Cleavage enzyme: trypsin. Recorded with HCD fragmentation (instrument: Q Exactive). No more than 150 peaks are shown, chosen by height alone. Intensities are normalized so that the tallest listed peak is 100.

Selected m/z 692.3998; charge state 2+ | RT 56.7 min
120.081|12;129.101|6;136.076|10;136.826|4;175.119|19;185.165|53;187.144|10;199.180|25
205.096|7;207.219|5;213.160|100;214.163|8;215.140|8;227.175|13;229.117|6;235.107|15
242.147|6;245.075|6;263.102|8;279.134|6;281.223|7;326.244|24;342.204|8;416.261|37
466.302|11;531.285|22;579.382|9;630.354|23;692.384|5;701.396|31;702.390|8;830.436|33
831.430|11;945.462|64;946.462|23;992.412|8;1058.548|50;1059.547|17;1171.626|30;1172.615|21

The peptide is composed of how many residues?
Number of residues: 13.

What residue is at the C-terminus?
It is arginine (R).

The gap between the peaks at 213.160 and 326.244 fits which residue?
That is a gap of 113.084, so it matches leucine or isoleucine (L/I) (residue mass 113.084).

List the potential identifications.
{"VLLLDEAVDAAVR": "near certain"}

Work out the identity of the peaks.
175.119 [y1+]; 185.165 [a2+]; 199.180 [int(LL-CO)]; 213.160 [b2+]; 214.163 [b2+ iso1]; 227.175 [int(LL)]; 229.117 [int(LD)]; 242.147 [int(AAV)]; 245.075 [int(DE)]; 326.244 [b3+]; 342.204 [int(LLD)]; 416.261 [y4+]; 531.285 [y5+]; 630.354 [y6+]; 701.396 [y7+]; 830.436 [y8+]; 945.462 [y9+]; 946.462 [y9+ iso1]; 1058.548 [y10+]; 1059.547 [y10+ iso1]; 1171.626 [y11+]

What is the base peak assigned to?
Ion: b2+. m/z: 213.160. Corresponds to the first 2 residues (VL), charge 1+.

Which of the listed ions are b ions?
b2 and b3.

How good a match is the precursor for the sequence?
m/z calculated: 692.3957. Resulting error: +5.9 ppm.